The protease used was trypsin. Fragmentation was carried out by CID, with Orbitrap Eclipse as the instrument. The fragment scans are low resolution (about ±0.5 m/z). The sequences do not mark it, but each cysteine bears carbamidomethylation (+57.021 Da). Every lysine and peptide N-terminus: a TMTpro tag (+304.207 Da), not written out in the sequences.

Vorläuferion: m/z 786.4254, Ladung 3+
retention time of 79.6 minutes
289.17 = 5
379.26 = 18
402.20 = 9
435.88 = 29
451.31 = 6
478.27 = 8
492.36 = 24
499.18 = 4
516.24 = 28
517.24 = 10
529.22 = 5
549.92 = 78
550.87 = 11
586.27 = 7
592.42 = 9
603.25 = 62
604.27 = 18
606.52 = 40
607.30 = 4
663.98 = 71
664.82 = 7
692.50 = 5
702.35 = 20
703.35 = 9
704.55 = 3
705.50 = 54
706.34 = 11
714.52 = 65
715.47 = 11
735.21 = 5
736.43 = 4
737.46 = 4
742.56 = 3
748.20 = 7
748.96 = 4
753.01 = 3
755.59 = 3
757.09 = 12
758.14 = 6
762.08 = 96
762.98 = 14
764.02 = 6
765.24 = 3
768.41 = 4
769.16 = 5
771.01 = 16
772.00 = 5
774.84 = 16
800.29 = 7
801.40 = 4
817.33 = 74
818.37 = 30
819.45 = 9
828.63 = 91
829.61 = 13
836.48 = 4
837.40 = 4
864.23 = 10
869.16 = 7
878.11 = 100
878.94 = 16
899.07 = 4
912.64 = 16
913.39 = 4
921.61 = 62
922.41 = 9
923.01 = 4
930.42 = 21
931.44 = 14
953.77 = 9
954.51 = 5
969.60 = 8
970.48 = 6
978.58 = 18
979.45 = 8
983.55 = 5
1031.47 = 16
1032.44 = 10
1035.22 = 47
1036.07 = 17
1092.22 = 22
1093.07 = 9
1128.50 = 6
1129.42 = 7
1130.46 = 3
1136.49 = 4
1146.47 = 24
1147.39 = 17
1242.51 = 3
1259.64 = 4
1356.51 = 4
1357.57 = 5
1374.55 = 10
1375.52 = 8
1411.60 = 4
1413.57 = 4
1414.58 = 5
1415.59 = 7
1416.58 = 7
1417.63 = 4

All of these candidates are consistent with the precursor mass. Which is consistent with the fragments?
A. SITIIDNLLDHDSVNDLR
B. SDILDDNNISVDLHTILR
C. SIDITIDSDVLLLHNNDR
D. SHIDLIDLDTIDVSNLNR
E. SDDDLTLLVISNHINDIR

Candidate D.

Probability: 0.99
What each peak is:
- y(2), 289.17
- b(4)^2, 379.26
- y(3), 402.20
- b(5)^2, 435.88
- b(6)^2, 492.36
- y(4)-NH3, 499.18
- y(4), 516.24
- y(4)+i, 517.24
- b(2), 529.22
- b(7)^2, 549.92
- y(5)-NH3, 586.27
- y(5), 603.25
- y(5)+i, 604.27
- b(8)^2, 606.52
- b(9)^2, 663.98
- y(6), 702.35
- y(6)+i, 703.35
- b(10)-H2O^2, 705.50
- b(10)^2, 714.52
- b(11)-H2O^2, 762.08
- b(11)^2, 771.01
- y(7)-NH3, 800.29
- y(7)-NH3+i, 801.40
- y(7), 817.33
- y(7)+i, 818.37
- b(12)^2, 828.63
- b(13)^2, 878.11
- b(14)-H2O^2, 912.64
- b(14)^2, 921.61
- y(8), 930.42
- y(8)+i, 931.44
- b(15)-H2O^2, 969.60
- b(15)^2, 978.58
- y(9), 1031.47
- y(9)+i, 1032.44
- b(16)^2, 1035.22
- b(17)^2, 1092.22
- y(10)-H2O, 1128.50
- y(10), 1146.47
- y(10)+i, 1147.39
- y(11), 1259.64
- y(12)-NH3, 1357.57
- y(12), 1374.55
- y(12)+i, 1375.52